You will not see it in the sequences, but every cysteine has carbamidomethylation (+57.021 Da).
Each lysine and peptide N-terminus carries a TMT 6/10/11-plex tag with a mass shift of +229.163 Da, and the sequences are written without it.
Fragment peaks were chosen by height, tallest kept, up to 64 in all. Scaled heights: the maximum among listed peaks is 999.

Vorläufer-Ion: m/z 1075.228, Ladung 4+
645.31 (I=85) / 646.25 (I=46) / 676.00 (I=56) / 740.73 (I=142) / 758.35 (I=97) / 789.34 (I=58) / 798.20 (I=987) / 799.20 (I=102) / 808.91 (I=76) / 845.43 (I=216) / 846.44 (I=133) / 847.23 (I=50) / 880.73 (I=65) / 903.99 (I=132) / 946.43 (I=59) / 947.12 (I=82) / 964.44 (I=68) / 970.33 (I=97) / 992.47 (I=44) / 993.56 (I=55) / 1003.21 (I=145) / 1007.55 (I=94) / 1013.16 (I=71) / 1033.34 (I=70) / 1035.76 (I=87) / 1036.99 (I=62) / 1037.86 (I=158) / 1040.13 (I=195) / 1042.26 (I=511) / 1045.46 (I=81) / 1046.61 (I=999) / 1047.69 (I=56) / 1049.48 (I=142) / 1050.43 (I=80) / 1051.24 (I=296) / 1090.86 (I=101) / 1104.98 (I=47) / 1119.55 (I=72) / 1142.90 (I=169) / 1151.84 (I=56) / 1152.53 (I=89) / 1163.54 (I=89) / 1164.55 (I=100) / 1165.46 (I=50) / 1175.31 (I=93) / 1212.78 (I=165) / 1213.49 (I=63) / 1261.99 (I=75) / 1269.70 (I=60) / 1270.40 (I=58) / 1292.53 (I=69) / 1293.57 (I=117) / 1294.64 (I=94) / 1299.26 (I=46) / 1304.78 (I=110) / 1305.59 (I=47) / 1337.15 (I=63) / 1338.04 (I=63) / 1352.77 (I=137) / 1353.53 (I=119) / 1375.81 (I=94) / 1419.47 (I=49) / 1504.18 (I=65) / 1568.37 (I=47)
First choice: RPWRPEEAVEDPDEEDEDNTS(+79.97)EAENGFSLEEVLR
Match probability: 0.75
Close rivals: RPWRPEEAVEDPDEEDEDNT(+79.97)SEAENGFSLEEVLR 0.20
Same sequence; the site is what is uncertain.
Protein match: CCAAT/enhancer-binding protein zeta (CEBPZ, Q03701)
Protein positions: 14-47
Protein's organism: Homo sapiens
Observed mass: 4296.883 Da
Peak annotations, taking the likeliest candidate:
798.20  b11 2+
845.43  y7
1049.48  y9
1352.77  y23 2+
903.99  b13 2+
758.35  y6
1152.53  a7
1163.54  y10
645.31  y5
1050.43  y9 isotope
1292.53  y11
1269.70  b19 2+
676.00  b9 2+
1568.37  b24 2+
646.25  y5 isotope
992.47  y8

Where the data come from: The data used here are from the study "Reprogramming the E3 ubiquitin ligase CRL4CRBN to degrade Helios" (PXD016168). The sample analysed here came from Homo sapiens. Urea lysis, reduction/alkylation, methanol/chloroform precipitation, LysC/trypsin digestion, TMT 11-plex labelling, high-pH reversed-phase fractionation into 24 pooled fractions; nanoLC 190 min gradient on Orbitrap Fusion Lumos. Sample conditions: run type: fraction series; strain: Jurkat; material: cells; health: T-cell acute lymphoblastic leukemia cell line; time: 4 hours; tmt channels: vehicle (DMSO) x3, ALV1 1 µM, ALV2 1 µM; fraction: 4. The proteins had been digested by trypsin. The spectra come from Orbitrap Fusion Lumos, and fragmentation was by CID. Low-resolution MS/MS; allow 0.5 m/z on fragment masses.